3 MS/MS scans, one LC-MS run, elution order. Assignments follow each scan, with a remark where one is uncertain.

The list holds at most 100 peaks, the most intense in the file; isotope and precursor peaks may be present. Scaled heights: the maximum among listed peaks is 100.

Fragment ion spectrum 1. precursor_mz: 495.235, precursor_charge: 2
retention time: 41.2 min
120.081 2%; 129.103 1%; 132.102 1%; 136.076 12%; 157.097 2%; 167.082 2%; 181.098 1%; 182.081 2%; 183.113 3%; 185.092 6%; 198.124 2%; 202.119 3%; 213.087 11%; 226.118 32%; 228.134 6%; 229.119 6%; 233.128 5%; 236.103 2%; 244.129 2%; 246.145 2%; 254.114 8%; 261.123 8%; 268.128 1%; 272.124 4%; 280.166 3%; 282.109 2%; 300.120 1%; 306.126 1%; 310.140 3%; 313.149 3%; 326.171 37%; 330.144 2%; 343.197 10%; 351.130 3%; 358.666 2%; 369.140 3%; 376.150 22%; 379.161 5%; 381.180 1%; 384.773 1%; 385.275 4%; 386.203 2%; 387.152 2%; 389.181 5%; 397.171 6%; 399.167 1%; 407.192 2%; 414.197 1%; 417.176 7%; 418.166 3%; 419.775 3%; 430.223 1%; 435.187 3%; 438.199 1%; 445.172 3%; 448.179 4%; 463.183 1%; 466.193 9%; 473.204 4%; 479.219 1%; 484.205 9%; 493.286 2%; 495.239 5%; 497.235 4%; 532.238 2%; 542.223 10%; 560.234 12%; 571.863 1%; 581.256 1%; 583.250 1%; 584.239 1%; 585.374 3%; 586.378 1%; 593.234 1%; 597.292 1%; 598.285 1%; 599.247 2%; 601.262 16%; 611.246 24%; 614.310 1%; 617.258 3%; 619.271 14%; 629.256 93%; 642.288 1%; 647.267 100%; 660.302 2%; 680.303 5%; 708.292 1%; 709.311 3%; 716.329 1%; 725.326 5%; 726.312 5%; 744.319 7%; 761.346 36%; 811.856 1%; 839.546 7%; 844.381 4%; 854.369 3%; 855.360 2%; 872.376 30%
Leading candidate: YPDPSSPQV (uncertain) / PYDPSSPQV (uncertain)
Matched peaks (first sequence): 136.076 imm. Y; 157.097 internal PS-CO; 167.082 internal PS-H2O; 185.092 internal PS; 198.124 internal PQ-CO; 213.087 internal PD; 226.118 internal PQ; 228.134 y2-H2O+; 229.119 y2-NH3+; 233.128 a2+; 246.145 y2+; 254.114 internal PSS-H2O; 261.123 b2+; 272.124 internal PSS; 282.109 internal DPS-H2O; 300.120 internal DPS; 310.140 internal PDP; 313.149 internal SPQ; 326.171 y3-NH3+; 343.197 y3+; 376.150 b3+; 387.152 internal DPSS; 397.171 internal PDPS; 473.204 b4+; 484.205 internal PDPSS; 497.235 internal PSSPQ; 532.238 a5+; 542.223 b5-H2O+; 560.234 b5+; 581.256 internal PDPSSP; 597.292 y6-NH3+; 614.310 y6+; 619.271 a6+; 629.256 b6-H2O+; 647.267 b6+; 716.329 a7+; 726.312 b7-H2O+; 744.319 b7+; 844.381 a8+; 854.369 b8-H2O+; 872.376 b8+

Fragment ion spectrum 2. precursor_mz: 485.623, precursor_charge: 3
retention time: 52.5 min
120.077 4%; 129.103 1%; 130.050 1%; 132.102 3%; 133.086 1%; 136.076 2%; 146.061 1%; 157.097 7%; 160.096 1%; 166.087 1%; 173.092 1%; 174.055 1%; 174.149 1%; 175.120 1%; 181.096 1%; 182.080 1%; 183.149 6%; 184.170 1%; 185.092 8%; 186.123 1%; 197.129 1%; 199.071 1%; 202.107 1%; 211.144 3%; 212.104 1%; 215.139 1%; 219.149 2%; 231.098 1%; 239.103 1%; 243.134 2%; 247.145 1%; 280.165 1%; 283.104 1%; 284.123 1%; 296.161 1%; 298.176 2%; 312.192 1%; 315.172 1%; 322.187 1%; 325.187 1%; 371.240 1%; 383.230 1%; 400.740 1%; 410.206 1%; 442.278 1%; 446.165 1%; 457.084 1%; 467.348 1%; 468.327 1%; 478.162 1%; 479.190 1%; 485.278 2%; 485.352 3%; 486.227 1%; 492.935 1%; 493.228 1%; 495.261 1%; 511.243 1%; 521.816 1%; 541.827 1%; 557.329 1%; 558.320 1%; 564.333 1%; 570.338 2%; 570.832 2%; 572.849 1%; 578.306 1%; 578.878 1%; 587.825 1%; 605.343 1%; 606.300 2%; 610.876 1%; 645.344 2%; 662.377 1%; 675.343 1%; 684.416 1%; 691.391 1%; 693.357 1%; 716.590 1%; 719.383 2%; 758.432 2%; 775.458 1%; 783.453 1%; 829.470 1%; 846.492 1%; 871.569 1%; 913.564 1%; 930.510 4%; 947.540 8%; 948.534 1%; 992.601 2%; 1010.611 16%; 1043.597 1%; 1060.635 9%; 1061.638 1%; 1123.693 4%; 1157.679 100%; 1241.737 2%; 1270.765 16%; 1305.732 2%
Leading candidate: SPLPLTALSPRRF (probable)
Modifications: none | Chemical formula: C67H111N19O17 | Bond coverage: 10 of 12
Matched peaks: 157.097 a2+; 166.087 y1+; 173.092 internal TA; 183.149 internal PL-CO; 185.092 b2+; 197.129 internal LT-H2O; 211.144 internal PL; 215.139 internal LT; 280.165 b3-H2O+; 298.176 b3+; 312.192 internal PLT; 322.187 y2+; 383.230 internal PLTA; 521.816 y9-H2O++; 557.329 y4-H2O+; 558.320 y4-NH3+; 570.338 y10-H2O++; 570.832 y10-NH3++; 645.344 y5-NH3+; 662.377 y5+; 684.416 y12++; 758.432 y6-NH3+; 775.458 y6+; 829.470 y7-NH3+; 846.492 y7+; 930.510 y8-NH3+; 947.540 y8+; 1043.597 y9-NH3+; 1060.635 y9+; 1061.638 y9+ M+1; 1157.679 y10+; 1270.765 y11+

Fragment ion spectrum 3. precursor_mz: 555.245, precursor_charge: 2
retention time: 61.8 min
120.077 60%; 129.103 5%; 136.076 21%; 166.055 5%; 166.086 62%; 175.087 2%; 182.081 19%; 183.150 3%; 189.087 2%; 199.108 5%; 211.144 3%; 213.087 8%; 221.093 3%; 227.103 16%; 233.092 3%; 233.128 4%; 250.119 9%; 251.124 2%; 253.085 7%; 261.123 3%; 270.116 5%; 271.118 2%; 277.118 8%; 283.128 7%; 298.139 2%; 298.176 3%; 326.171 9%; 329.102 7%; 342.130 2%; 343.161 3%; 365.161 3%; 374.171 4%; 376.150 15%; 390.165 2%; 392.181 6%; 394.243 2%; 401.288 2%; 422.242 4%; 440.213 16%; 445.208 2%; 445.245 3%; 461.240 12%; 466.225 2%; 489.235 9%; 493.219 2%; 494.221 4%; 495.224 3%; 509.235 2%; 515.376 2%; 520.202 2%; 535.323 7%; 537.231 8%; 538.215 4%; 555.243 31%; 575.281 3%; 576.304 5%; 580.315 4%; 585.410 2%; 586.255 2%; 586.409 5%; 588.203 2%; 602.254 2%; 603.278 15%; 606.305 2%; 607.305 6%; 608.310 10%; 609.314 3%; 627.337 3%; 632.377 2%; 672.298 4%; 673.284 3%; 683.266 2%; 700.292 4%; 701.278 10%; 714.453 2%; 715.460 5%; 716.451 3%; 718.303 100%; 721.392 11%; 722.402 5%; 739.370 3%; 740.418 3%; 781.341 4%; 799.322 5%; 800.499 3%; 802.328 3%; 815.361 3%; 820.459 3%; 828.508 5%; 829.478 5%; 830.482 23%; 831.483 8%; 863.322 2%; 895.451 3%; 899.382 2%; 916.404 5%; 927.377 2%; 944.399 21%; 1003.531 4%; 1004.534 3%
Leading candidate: YPDINDPEF (probable)
Modifications: none | Chemical formula: C51H68N10O18 | Bond coverage: 7 of 8
Matched peaks: 136.076 imm. Y; 166.086 y1+; 199.108 internal PE-CO; 213.087 internal PD; 227.103 internal PE; 233.128 a2+; 261.123 b2+; 277.118 y2-H2O+; 326.171 internal PDI; 342.130 internal DPE; 343.161 internal DIN; 374.171 y3-H2O+; 376.150 b3+; 392.181 y3+; 440.213 internal PDIN; 461.240 a4+; 489.235 b4+; 555.243 p++; 575.281 a5+; 586.255 b5-NH3+; 603.278 b5+; 700.292 b6-H2O+; 701.278 b6-NH3+; 718.303 b6+; 815.361 b7+; 916.404 a8+; 927.377 b8-NH3+; 944.399 b8+

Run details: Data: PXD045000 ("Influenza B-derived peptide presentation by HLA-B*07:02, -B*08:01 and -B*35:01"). Material from Homo sapiens was analysed. Experimental condition: strain: C1R.B*35:01; material: B-lymphoblastoid cells; genotype: transfected with HLA-B*35:01; treatment: uninfected; extract: HLA class I peptides immunopurified with W6/32 antibody; fraction: pool 9. There was no protease digestion in this experiment. Instrument = Q Exactive.